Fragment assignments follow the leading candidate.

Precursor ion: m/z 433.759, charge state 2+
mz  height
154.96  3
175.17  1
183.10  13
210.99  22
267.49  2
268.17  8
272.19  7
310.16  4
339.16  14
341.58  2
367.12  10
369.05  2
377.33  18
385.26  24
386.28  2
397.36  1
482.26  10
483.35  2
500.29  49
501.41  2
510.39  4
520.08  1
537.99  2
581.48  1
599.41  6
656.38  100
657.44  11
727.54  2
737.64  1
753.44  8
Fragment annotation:
175.17: y1
183.10: a2
210.99: b2
268.17: b3
272.19: y2
339.16: a4
367.12: b4 or y3-18
385.26: y3
386.28: y3+i
482.26: b5
500.29: y4
501.41: y4+i
599.41: y5
656.38: y6
657.44: y6+i
727.54: y7
Peptide call: (+26.02)-IAGVDIPR (75%); alternatively another sequence or form (25%)

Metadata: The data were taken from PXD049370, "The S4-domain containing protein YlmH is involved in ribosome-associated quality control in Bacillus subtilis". The sample under study is from Bacillus subtilis subsp. subtilis str. 168. Sample details: strain: 168; material: cells; medium: LB; extract: anti-FLAG affinity pull-down, in-gel tryptic digest. Peptides were produced with trypsin as the protease. Instrument of acquisition: Q Exactive Plus. Fragment m/z values are accurate only to about 0.5.